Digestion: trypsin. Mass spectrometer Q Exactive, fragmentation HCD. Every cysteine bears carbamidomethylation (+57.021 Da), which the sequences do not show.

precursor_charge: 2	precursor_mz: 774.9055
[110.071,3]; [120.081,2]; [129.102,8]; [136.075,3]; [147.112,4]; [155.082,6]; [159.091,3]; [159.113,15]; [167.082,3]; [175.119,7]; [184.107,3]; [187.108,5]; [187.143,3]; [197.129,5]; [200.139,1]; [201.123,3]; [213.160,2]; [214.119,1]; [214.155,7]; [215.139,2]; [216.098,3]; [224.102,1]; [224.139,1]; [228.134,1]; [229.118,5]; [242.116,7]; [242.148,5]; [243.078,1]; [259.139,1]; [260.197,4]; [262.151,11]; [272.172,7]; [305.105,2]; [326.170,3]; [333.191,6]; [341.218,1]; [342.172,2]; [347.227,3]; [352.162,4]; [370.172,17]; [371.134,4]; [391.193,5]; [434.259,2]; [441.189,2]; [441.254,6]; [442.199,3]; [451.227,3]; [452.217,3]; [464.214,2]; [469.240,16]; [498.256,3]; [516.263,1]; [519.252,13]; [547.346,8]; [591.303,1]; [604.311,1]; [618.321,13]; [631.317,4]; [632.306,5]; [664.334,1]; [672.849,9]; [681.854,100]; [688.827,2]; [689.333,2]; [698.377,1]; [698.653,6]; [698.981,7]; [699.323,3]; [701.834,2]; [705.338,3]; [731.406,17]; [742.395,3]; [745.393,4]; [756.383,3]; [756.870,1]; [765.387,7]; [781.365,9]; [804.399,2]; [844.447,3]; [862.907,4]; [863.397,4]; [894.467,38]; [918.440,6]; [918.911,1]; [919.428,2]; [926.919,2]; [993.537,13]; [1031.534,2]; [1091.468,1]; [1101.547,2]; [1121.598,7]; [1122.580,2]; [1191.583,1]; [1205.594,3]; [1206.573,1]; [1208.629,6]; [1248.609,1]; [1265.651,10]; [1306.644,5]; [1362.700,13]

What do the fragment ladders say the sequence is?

Precursor: m/z 774.9055; charge: 2+; neutral mass: 1547.796 Da.

Beginning at water plus a proton (19.018), read the y ions from the C-terminus:
y1 175.119: +156.101 = R
y2 262.151: +87.032 = S
y3 391.193: +129.042 = E
y4 519.252: +128.059 = Q
y5 618.321: +99.069 = V
y6 731.406: +113.085 = L/I
y7 894.467: +163.061 = Y
y8 993.537: +99.070 = V
y9 1121.598: +128.061 = Q
y10 1208.629: +87.031 = S
y11 1265.651: +57.022 = G
y12 1362.700: +97.049 = P
Whole peptide (MH+) minus the last y ion: 186.10 = possibly S + V

What the steps support is [gap 186.10]PGSQVYLVQESR; they leave the rest open. Any L could be I.

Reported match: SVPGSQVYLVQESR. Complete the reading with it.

186.10: SV, 186.100 by calculation
Its calculated mass is 1547.794 Da, and the precursor gives 1547.796.

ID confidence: 0.99
Peak assignments: y1 (175.119), y2 (262.151), y3 (391.193), y4 (519.252), y5 (618.321), y6 (731.406), y7 (894.467), y8 (993.537), y9 (1121.598), y10 (1208.629), y11 (1265.651), y12 (1362.700), y12++ (681.854), b2 (187.108), y12-H2O++ (672.849), a2 (159.113), PG internal (155.082), VP internal (197.129), QV-CO internal (200.139), LV internal (213.160), SQ internal (216.098), QV internal (228.134), LVQ internal (341.218), PGSQ internal (370.172), PGSQV internal (469.240), PGSQVY internal (632.306), immonium Y (136.075)